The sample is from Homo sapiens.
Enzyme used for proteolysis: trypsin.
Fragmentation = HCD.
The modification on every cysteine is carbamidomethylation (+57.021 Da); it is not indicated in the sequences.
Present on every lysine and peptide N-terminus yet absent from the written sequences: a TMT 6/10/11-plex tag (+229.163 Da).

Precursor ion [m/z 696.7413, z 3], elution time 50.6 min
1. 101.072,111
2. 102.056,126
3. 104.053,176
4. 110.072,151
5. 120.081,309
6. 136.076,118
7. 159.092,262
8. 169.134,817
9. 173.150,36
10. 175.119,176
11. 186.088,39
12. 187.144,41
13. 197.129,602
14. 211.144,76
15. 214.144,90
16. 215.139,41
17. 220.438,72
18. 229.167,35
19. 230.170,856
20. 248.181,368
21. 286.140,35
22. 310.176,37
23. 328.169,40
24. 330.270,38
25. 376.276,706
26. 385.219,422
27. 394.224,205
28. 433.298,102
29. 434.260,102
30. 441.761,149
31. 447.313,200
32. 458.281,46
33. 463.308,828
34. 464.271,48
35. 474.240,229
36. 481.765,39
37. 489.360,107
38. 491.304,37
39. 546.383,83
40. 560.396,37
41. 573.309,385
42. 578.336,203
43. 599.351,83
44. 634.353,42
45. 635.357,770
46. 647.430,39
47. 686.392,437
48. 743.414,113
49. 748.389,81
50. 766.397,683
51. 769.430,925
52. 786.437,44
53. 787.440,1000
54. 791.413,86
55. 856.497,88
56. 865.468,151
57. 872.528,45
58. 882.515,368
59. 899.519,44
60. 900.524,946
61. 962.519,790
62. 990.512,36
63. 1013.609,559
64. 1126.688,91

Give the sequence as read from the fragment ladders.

At charge 3+, a precursor m/z of 696.7413 gives a neutral mass of 2087.202 Da.

Series: y; read from: C-terminus; start: water plus a proton (19.018):
y1 376.276: +357.258 = K(+229.16)
y2 463.308: +87.032 = S
y3 578.336: +115.028 = D
y4 635.357: +57.021 = G
y5 766.397: +131.040 = M
y6 865.468: +99.071 = V
y7 962.519: +97.051 = P
MH+ - last y ion: 1125.69 = an unread stretch

From a start of one proton (1.007), the b ions read from the N-terminal end:
b2 474.240: +473.233 = tentatively D + E, or M(+15.99) + P, after taking off the terminal +229.16, order unknown
b3 573.309: +99.069 = V
b4 686.392: +113.083 = L/I
b5 787.440: +101.048 = T
b6 900.524: +113.084 = L/I
b7 1013.609: +113.085 = L/I
b8 1126.688: +113.079 = L/I

These steps get as far as <gap 473.233>VLTLLLPVMGDSK, leaving the gaps open. L = Leu or Ile.

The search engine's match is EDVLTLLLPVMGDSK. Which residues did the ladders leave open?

[TMT6plex]-ED accounts for the 473.233 gap (calc. 473.232).
The peptide's calculated mass is 2087.195 Da.

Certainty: very strong, 99%
Ion assignments: immonium E = 102.056, immonium M = 104.053, internal PV-CO = 169.134, internal LT-CO = 187.144, internal PV = 197.129, internal LP = 211.144, internal LT = 215.139, whole tag = 230.170, internal PVM = 328.169, y1 = 376.276, y2 = 463.308, b2 = 474.240, y7++ = 481.765, b3 = 573.309, y3 = 578.336, y4 = 635.357, b4 = 686.392, y5-H2O = 748.389, y5 = 766.397, b5-H2O = 769.430, b5 = 787.440, y14-H2O++ = 856.497, y6 = 865.468, a6 = 872.528, b6-H2O = 882.515, b6 = 900.524, y7 = 962.519, b7 = 1013.609, b8 = 1126.688